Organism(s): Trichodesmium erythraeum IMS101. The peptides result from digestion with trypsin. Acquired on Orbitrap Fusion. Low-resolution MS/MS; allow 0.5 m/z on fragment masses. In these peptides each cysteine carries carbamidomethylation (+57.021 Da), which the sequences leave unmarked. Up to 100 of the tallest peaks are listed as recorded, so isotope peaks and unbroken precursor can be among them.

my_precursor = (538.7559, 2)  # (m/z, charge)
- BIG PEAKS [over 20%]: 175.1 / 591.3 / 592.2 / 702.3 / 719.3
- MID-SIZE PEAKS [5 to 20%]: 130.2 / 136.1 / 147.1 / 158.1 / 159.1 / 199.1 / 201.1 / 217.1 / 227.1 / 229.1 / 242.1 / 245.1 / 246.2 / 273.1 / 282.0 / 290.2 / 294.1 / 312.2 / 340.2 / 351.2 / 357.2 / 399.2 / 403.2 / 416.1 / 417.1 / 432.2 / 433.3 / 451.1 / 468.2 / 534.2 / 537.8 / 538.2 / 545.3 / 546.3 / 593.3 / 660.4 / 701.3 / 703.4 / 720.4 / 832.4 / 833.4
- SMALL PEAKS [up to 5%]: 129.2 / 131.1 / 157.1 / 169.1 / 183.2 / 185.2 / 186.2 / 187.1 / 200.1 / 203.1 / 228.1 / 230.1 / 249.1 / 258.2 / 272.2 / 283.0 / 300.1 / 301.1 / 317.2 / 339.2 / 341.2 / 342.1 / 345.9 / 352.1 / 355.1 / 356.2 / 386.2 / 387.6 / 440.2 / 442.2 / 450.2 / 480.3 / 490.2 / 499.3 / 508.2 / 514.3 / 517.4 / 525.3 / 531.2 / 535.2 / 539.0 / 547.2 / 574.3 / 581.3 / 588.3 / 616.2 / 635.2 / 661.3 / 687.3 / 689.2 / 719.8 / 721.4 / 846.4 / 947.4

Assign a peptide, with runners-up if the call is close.
EDLQGMLDR
Assignment confidence: confident, 99%

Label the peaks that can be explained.
ion	m/z
y1	175.1
y2	290.2
y3	403.2
y4	534.2
y5	591.3
y6	719.3
y7	832.4
y8	947.4
b2	245.1
y1-H2O	157.1
y1-NH3	158.1
y2-H2O	272.2
y2-NH3	273.1
y3-NH3	386.2
y5-NH3	574.3
y6-H2O	701.3
y6-NH3	702.3
y6-H2O^2	351.2
b2-H2O	227.1
b3-H2O	340.2
b4-H2O	468.2
b5-H2O	525.3
a2	217.1
y4 iso1	535.2
y5 iso1	592.2
y6-NH3 iso1	703.4
y7 iso1	833.4

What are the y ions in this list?
y1, y2, y3, y4, y5, y6, y7 and y8.

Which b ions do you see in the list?
b2.

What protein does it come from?
Tic22-like (Tery_1641, Q115A9), residues 185 to 193.